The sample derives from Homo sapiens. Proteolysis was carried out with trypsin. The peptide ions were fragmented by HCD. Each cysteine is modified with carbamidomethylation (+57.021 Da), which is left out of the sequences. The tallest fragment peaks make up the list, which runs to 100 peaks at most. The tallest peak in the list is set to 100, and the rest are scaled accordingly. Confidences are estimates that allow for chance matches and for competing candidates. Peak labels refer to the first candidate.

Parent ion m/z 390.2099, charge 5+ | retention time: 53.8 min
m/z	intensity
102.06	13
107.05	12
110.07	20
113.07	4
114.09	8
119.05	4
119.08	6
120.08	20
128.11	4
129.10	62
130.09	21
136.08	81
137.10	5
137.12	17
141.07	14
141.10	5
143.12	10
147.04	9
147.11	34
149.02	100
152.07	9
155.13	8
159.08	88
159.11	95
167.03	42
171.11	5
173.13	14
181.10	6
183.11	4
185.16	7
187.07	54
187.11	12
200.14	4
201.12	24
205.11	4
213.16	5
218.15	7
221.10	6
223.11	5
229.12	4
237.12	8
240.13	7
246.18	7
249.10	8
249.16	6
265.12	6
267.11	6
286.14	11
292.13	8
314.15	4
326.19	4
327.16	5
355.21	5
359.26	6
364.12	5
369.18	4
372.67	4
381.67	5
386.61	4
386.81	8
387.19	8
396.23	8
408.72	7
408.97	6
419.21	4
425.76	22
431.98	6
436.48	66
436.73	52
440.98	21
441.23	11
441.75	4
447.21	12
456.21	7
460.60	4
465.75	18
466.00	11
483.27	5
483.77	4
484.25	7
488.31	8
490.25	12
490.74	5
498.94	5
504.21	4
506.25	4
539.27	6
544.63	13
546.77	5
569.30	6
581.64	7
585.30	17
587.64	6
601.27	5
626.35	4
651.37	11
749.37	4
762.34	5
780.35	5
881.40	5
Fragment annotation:
- y1, 147.11
- y2, 246.18
- y3, 359.26
- y4, 488.31
- y5, 651.37
- y5(2+), 326.19
- y7(2+), 425.76
- y8(2+), 483.27
- y11(2+), 626.35
- y12(3+), 460.60
- y13(3+), 498.94
- y14(3+), 544.63
- y15(3+), 587.64
- b2, 187.11
- y1-H2O, 129.10
- y1-NH3, 130.09
- a2, 159.11
- prec-H2O(5+), 386.61
- prec-NH3(5+), 386.81
- E immonium, 102.06
- H immonium, 110.07
- Y immonium, 136.08
Top hit: SVEHDKASKDAKYELVK
Estimated confidence: near certain
Calculated mass: 1946.0109 Da
Precursor mass error: +1.1 ppm
Matched intensity: 32%
Bonds covered: 12 of 16
Measured neutral mass: 1946.013 Da